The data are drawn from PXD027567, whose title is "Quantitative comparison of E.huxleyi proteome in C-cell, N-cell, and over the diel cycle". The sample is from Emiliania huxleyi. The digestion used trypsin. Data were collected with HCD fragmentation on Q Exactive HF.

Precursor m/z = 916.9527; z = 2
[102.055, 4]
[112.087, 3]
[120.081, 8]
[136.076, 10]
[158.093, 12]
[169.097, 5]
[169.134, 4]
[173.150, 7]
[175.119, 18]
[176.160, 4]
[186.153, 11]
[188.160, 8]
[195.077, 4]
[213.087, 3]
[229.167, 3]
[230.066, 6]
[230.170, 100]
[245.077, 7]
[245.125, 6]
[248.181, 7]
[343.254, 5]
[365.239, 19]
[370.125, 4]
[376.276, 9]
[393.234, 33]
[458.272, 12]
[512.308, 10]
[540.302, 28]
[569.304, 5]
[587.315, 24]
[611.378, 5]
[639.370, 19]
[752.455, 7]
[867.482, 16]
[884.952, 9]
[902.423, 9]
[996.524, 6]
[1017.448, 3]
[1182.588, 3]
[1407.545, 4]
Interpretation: (tmt)-YFVLDEADEM(ox)LSR - 99%
Modified residues: a TMT 6/10/11-plex tag on the N-terminus and oxidation on M10
Elemental formula: C78[13C]4H126N17[15N]O27S
Error: +2.4 ppm
Intensity explained: 81%
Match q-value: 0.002
From protein: RNA helicase (EMIHUDRAFT_413872, R1C896)
Protein's organism: Emiliania huxleyi
Precursor neutral mass: 1831.891 Da
Cleavage: one end was not made by the enzyme
Order not shown by the fragments: A7-D8, E9-S12
What each peak is:
230.170 whole tag
393.234 b1
540.302 b2
587.315 y5-CH4SO
639.370 b3
365.239 a1
175.119 y1
867.482 b5
158.093 y1-NH3
458.272 y4-CH4SO
512.308 a2
136.076 Y immonium
884.952 parent-CH4SO++
902.423 y8-CH4SO
120.081 F immonium
245.077 int(DE)
752.455 b4
996.524 b6
245.125 y2-NH3
611.378 a3
102.055 E immonium
1017.448 y9-CH4SO
112.087 R-NH3 immonium
1182.588 b8